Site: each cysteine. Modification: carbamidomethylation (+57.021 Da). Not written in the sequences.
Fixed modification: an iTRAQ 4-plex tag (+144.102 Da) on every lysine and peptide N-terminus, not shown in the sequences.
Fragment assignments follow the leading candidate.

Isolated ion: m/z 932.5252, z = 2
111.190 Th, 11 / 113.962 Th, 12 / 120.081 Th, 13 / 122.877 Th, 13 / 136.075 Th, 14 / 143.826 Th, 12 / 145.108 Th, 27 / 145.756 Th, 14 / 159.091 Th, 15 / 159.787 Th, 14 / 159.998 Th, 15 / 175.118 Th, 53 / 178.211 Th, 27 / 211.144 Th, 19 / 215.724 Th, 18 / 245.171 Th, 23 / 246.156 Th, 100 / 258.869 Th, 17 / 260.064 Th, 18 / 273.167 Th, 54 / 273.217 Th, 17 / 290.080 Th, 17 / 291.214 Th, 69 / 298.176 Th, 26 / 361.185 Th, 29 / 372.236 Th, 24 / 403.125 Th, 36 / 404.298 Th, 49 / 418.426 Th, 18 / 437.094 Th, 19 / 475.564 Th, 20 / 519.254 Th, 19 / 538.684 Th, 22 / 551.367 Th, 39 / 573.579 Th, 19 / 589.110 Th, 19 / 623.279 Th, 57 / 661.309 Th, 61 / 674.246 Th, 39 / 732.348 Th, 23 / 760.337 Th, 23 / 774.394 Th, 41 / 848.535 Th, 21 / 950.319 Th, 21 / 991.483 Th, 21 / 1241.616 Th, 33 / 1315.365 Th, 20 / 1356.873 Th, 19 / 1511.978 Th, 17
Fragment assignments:
291.21: y1
404.30: y2
551.37: y3
848.54: y6
273.17: b1
372.24: b2
661.31: b4
774.39: b5
245.17: a1
298.18: int. SPL
120.08: imm F
145.11: intact tag
Possible sequences:
1) QVCEIIESPLFLK: 99%
Modifications: only the fixed ones | Chemical formula: C80[13C]6H142N18[15N]2O23S | Precursor error: -3.3 ppm | Intensity explained: 34% | Cleavages seen: 8 of 12 | Protein: COP9 signalosome complex subunit 6 (Cops6, O88545) | Location: 138-150 | Species: Mus musculus | Observed mass: 1863.036 Da

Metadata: organism=Mus musculus. The protein sample was treated with trypsin for digestion. Acquisition instrument: Q Exactive.